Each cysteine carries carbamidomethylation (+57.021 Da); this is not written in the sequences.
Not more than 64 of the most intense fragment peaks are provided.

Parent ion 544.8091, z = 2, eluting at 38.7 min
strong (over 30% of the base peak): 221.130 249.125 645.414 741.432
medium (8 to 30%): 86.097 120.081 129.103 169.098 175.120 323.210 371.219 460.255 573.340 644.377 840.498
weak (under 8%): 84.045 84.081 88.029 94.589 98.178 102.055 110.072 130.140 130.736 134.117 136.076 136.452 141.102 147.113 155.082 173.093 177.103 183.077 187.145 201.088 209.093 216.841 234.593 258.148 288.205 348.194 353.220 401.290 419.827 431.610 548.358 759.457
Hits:
#1 TFVPAIAVDR (99%)
PTMs: none | Calculated monoisotopic mass: 1087.6026 Da | Mass error: +1.0 ppm | Backbone bonds with an ion: 6 of 9 | Precursor neutral mass: 1087.604 Da
Fragment matches: 86.10 -> L/I immonium; 120.08 -> F immonium; 141.10 -> internal PA-CO; 169.10 -> internal PA; 175.12 -> y1; 221.13 -> a2; 249.13 -> b2; 348.19 -> b3; 353.22 -> internal PAIA; 371.22 -> y7 2+; 460.26 -> y4; 573.34 -> y5; 644.38 -> y6; 741.43 -> y7; 840.50 -> y8
Probable co-eluting peptide: EAENPFLLR (2+), giving 201.09 -> b2; 288.21 -> y2; 401.29 -> y3; 548.36 -> y4; 645.41 -> y5; 759.46 -> y6

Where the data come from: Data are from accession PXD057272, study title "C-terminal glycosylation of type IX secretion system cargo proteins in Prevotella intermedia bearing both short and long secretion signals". The origin of the sample is Prevotella intermedia ATCC 25611 = DSM 20706. Recorded for this sample: strain: ATCC 25611; medium: brain-heart infusion and tryptic soy broth with hemin, vitamin K and cysteine; time: 24 h growth. Proteins were subjected to digestion with trypsin. Instrument | Orbitrap Fusion Lumos.